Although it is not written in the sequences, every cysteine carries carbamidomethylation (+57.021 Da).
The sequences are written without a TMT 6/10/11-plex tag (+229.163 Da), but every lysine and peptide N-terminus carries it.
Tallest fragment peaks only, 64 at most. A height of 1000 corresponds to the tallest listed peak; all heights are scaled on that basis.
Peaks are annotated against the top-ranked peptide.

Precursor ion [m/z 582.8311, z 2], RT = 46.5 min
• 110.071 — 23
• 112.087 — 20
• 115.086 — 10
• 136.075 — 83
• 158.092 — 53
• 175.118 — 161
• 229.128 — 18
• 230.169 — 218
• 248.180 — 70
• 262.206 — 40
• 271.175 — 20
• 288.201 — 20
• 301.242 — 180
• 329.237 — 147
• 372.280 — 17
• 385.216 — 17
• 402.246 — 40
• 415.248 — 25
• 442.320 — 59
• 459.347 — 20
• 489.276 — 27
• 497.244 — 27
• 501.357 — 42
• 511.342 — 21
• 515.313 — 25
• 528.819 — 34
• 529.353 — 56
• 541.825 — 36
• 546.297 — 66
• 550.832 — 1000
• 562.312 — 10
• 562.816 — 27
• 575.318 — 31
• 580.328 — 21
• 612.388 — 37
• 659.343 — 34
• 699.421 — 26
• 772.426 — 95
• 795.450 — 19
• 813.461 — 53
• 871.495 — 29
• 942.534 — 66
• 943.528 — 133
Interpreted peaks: 175.12 (y1), 288.20 (y2), 402.25 (y3), 489.28 (y4), 329.24 (b1), 442.32 (b2), 529.35 (b3), 158.09 (y1-17), 271.18 (y2-17), 385.22 (y3-17), 659.34 (y6-64), 772.43 (y7-64), 511.34 (b3-18), 612.39 (b4-64), 699.42 (b5-64), 813.46 (b6-64), 301.24 (a1), 501.36 (a3), 550.83 (precursor-64^2), 112.09 (immonium R-17), 230.17 (cleaved tag)
Possible sequences: {"VLSM(ox)SNLR": "secure"}
Elemental formula: C46[13C]4H90N13[15N]O15S
Monoisotopic mass: 1163.6535 Da
Share of listed intensity explained: 74%
Backbone bonds with an ion: 7 of 7
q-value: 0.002
Taxon: Mus musculus
Neutral mass: 1163.648 Da
Stretches of unproven order: none

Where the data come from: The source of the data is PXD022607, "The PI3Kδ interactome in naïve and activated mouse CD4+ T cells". The sample was taken from Mus musculus. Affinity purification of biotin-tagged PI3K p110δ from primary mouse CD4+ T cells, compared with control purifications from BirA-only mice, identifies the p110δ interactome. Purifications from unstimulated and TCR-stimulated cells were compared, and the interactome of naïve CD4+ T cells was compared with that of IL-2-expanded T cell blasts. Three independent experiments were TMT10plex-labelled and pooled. Conditions of this sample: material: CD4+ T cell blasts; extract: streptavidin affinity purification; mixed: p110δ-AviTag vs control pull-down, unstimulated vs TCR-stimulated. Digestion enzyme: trypsin. The instrument in this experiment was Q Exactive Plus; ions were fragmented by HCD.